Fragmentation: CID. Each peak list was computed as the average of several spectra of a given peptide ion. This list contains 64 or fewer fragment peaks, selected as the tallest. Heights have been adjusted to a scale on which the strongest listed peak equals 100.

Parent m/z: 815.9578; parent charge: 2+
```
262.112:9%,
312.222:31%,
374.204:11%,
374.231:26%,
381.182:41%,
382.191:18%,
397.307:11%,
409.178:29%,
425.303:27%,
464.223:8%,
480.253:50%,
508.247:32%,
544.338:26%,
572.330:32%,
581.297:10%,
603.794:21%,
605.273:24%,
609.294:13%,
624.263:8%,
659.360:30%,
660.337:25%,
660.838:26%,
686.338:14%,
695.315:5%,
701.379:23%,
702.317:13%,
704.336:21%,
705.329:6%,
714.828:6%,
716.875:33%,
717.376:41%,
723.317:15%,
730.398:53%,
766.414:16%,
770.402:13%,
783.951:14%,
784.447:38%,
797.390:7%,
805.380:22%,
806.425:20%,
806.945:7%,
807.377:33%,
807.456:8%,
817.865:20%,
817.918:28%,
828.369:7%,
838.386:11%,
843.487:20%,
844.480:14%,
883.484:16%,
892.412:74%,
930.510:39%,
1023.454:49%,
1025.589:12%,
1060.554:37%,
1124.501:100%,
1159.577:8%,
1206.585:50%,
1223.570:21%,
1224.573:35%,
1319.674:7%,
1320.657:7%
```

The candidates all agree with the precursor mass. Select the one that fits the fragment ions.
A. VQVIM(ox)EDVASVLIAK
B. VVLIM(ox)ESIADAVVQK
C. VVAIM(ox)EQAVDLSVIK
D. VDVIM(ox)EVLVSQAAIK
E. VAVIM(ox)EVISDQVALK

Answer: B
b and y ions that find a matching peak: 1 for A, 16 for B, 3 for C, 2 for D and 2 for E.

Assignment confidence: 0.99
Annotated peaks:
ion	m/z
y3+ +VQK	374.231
y5+ +AV	544.338
y6+ +D	659.360
y7+ +A	730.398
y8+ +I	843.487
y9+ +S	930.510
y11+ +M(ox)E	1206.585
y11++	603.794
y12+ +I	1319.674
y12++	660.337
y13++ +L	716.875
y14++ +V	766.414
b3+ +VVL	312.222
b4+ +I	425.303
b5+ +M(ox)	572.330
b6+ +E	701.379
b7-H2O+	770.402
b8-H2O+	883.484
a4+	397.307
prec-CH4SO++	783.951
prec-H2O++	806.945
LIM(ox) internal	374.204
y12++ isotope	660.838
y13++ isotope	717.376
prec-H2O++ isotope	807.456
y8+ isotope	844.480
y12+ isotope	1320.657